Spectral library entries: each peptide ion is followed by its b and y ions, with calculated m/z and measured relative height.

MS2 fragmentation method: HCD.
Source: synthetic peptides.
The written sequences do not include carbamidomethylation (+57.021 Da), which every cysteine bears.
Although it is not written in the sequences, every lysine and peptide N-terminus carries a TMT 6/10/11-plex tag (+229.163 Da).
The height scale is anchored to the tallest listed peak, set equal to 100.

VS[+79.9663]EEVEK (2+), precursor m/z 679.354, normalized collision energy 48
329.239:76 b1+
376.276:100 y1+
505.318:49 y2+
604.387:25 y3+
733.429:11 y4+
862.472:3 y5+

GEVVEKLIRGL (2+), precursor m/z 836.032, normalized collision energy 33
287.192:12 b1+
345.224:16 y3+
416.234:50 b2+
458.309:10 y4+
464.829:18 y6++
515.303:36 b3+
571.393:12 y5+
607.381:9 b7++
614.371:19 b4+
628.419:17 y9++
663.924:17 b8++
741.974:100 b9++
743.414:36 b5+
770.485:22 b10++
928.651:36 y6+
1057.693:16 y7+
1156.761:11 y8+
1255.830:15 y9+
1326.840:8 b8+

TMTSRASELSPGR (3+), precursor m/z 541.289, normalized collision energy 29
165.100:2 y3++
175.119:98 y1+
208.616:3 y4++
232.140:6 y2+
329.193:41 y3+
331.218:16 b1+
403.723:34 b5++
416.225:56 y4+
462.258:26 b2+
482.758:8 b7++
486.765:6 y9++
529.309:74 y5+
547.279:86 b8++
563.306:33 b3+
580.805:8 y11++
603.821:45 b9++
646.325:25 y12++
647.337:100 b10++
650.338:20 b4+
658.352:27 y6+
695.864:6 b11++
724.374:56 b12++
745.384:53 y7+
816.421:52 y8+
1093.551:6 b8+

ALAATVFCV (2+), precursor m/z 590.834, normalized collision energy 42
118.086:4 y1+
278.117:38 y2+
301.207:27 b1+
414.291:37 b2+
485.328:54 b3+
556.366:72 b4+
657.413:100 b5+
756.482:21 b6+
903.550:3 b7+